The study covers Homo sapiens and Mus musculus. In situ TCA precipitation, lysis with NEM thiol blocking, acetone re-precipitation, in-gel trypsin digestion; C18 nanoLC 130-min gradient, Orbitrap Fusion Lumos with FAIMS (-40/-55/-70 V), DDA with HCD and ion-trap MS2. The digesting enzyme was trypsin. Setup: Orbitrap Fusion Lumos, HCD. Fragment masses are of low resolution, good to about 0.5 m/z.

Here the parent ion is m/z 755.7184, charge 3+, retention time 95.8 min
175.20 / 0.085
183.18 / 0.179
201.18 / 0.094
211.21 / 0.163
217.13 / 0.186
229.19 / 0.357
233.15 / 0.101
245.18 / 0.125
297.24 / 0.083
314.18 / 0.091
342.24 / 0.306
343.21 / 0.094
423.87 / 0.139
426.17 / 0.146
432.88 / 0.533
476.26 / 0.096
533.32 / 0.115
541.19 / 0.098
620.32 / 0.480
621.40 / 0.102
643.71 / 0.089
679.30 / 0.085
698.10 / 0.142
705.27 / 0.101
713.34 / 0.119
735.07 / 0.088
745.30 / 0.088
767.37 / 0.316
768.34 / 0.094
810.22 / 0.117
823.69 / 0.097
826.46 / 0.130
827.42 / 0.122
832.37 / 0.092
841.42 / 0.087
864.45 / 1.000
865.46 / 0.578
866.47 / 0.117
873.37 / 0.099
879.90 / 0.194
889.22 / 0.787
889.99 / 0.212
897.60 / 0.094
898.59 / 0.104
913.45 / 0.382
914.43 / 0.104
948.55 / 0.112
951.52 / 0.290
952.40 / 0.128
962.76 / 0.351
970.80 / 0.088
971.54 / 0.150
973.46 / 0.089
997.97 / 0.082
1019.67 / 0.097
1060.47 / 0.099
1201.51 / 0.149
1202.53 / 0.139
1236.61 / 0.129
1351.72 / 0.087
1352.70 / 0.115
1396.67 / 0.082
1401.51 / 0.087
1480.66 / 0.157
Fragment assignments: 175.20 (y1 +R); 476.26 (y4 +TSL); 533.32 (y5 +G); 620.32 (y6 +S); 767.37 (y7 +F); 864.45 (y8 +P); 432.88 (y8^2); 951.52 (y9 +S); 1236.61 (y12 +GDL); 1351.72 (y13 +N[Deamidated]); 1480.66 (y14 +E); 889.22 (y17^2 +PAK); 962.76 (y18^2 +F); 229.19 (b2 +ID); 342.24 (b3 +I); 1201.51 (b11); 823.69 (b15^2); 879.90 (y17-H2O^2); 201.18 (a2); 314.18 (a3); 621.40 (y6+i); 768.34 (y7+i); 865.46 (y8+i); 952.40 (y9+i); 1202.53 (b11+i)
Candidates:
- IDIFPAKEN[Deamidated]GDLSPFSGTSLR, 0.98
Modifications: deamidation on N9
Molecular formula: C101H157N25O34
Calculated mass: 2264.1325 Da
Explained intensity: 59%
Bond coverage: 14 of 20
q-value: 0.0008
Protein match: 1-phosphatidylinositol 4,5-bisphosphate phosphodiesterase gamma-1 (PLCG1, P19174)
Position in protein: 1209-1229
Organism: Homo sapiens